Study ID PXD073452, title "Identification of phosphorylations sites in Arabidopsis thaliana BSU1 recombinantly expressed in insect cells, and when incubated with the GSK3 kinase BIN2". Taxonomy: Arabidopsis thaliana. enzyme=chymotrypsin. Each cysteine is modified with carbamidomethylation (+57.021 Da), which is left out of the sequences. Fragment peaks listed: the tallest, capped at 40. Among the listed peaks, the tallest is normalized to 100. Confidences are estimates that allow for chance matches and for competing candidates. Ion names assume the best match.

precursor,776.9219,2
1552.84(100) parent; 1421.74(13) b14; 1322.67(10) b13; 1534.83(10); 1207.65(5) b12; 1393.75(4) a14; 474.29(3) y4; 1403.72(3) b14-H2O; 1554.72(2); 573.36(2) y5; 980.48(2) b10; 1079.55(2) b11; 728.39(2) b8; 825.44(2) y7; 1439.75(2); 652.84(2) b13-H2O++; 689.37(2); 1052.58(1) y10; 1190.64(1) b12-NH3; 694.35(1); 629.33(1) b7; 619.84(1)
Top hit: ESVGKGAVHDVKDVL
Chance of being right: 99%
Other contenders: none in contention
Modifications: none | Calculated monoisotopic mass: 1551.8257 Da | Precursor error: +2.3 ppm | Organism: Homo sapiens